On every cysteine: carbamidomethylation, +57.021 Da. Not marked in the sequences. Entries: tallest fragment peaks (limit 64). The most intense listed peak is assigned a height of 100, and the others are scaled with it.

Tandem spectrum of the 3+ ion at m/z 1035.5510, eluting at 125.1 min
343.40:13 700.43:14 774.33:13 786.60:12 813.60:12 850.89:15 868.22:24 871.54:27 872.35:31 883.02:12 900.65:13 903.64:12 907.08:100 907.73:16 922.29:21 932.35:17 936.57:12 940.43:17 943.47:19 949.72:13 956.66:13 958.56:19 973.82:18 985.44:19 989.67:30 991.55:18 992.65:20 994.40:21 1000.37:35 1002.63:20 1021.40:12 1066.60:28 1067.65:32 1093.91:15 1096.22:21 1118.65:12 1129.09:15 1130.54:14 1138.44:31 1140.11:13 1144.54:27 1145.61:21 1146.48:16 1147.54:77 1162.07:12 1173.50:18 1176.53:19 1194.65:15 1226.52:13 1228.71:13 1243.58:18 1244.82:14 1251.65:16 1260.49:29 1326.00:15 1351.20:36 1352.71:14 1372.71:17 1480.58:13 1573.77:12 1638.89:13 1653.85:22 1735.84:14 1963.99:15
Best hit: EGSSLLLLCPGVGSPPPTVVWSSPDVVGAVK (confidence 90%)
Mods: only the fixed ones
Cleavages seen: 10 of 30
Source protein: Interference hedgehog (ihog, Q9VM64)
Stretches of unproven order: E1-S4, P10-G11, V12-S14, P15-V19, S23-K31
Peak labels: b7 = 700.43, b8 = 813.60, y17^2+ = 868.22, y9 = 871.54, y19^2+ or y10-H2O = 940.43, y10 = 958.56, y20^2+ = 989.67, y22^2+ = 1066.60, y11 = 1144.54, y11 M+1 = 1145.61, y12 = 1243.58, b14-H2O = 1352.71, y27^2+ = 1372.71

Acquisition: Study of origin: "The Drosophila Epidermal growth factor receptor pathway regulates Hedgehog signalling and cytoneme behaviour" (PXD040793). The sample material stems from Drosophila melanogaster. Experimental condition: material: whole larvae; genotype: act-Gal4, Gal80ts > UAS-Ihog-RFP; treatment: RFP-Trap pull-down of Ihog-RFP; time: 18 h transgene expression; extract: RFP-Trap immunoprecipitate. The proteins underwent trypsin digestion. MS2 spectra: CID, acquired on LTQ Orbitrap Velos. Fragment m/z values are accurate only to about 0.5.